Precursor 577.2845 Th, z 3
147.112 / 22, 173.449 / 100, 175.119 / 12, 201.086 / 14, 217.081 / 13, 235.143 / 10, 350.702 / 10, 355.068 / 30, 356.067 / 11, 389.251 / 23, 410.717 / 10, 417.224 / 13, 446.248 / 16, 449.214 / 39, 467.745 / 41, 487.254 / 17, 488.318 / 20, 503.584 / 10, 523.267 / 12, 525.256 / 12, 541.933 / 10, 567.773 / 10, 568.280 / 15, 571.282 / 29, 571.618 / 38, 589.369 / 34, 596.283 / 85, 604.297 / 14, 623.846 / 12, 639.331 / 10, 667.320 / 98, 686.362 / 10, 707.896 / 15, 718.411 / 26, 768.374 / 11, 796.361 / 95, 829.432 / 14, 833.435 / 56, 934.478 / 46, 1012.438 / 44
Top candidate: REYFAETDETVNKK
Assignment confidence: 0.99
Other possibilities: none
Chemical formula: C75H116N20O27
Monoisotopic mass: 1728.8319 Da
Bonds covered: 10 of 13
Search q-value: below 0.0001
Observed mass: 1728.832 Da
Matched peaks:
| m/z | ion |
|---|---|
| 667.320 | b5 |
| 796.361 | b6 |
| 596.283 | b4 |
| 833.435 | y7 |
| 934.478 | y8 |
| 1012.438 | b8 |
| 467.745 | y8^2 |
| 449.214 | b3 |
| 571.618 | parent-H2O^3+i |
| 589.369 | y5 |
| 571.282 | parent-H2O^3 |
| 718.411 | y6 |
| 389.251 | y3 |
| 147.112 | y1 |
| 488.318 | y4 |
| 201.086 | int(AE) |
| 417.224 | y7^2 |
| 217.081 | int(TD) |
| 523.267 | y9-H2O^2 |
| 350.702 | y6-H2O^2 |

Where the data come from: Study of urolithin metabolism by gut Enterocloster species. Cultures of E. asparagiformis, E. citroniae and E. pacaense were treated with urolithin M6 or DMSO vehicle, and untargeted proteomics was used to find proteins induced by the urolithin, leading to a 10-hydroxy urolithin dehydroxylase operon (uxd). Conditions of this sample: material: cell lysate; treatment: vehicle (DMSO); time: 4 h. Proteins were subjected to digestion with trypsin. Instrument of acquisition: Orbitrap Fusion.